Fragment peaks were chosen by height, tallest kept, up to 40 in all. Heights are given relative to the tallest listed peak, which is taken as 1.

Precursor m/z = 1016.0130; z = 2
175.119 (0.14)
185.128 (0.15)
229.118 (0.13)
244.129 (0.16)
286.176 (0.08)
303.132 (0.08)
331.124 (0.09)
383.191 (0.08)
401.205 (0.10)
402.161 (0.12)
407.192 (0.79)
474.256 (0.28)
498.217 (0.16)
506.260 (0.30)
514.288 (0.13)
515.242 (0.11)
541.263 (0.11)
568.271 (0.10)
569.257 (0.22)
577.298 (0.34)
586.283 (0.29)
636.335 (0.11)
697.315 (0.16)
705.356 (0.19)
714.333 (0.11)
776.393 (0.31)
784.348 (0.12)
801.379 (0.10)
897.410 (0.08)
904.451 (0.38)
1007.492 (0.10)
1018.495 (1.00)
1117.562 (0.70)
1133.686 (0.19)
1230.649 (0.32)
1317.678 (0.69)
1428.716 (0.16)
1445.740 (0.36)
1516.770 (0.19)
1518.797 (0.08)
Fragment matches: y(2) +N(-17.03)K = 244.129, y(3) +Y = 407.192, y(4) +V = 506.260, y(5) +A = 577.298, y(6) +Q = 705.356, y(7) +A = 776.393, y(9) +GA = 904.451, y(10) +N = 1018.495, y(11) +V = 1117.562, y(12) +L = 1230.649, y(13) +S = 1317.678, y(14) +Q = 1445.740, y(15) +A = 1516.770, b(2) +AL = 185.128, b(3) +T = 286.176, b(4) +D = 401.205, b(5) +N = 515.242, b(6) +A = 586.283, b(8) +QS = 801.379, y(14)-17 = 1428.716, b(4)-18 = 383.191, b(5)-17 = 498.217, b(6)-18 = 568.271, b(6)-17 = 569.257, b(7)-17 = 697.315, b(8)-17 = 784.348, parent-17^2+ = 1007.492, int. TDN = 331.124, int. TDNA = 402.161
Best candidate: ALTDNAQSLVNGAAQAVYN(-17.03)K [0.75]
Observed mass: 2030.011 Da

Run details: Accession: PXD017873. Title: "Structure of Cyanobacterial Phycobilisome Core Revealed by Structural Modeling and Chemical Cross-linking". Biological source: Synechocystis sp. PCC 6803 substr. GT-S. Experimental condition: treatment: BS3 chemical cross-linking. The digestion used trypsin. The instrument was Q Exactive HF.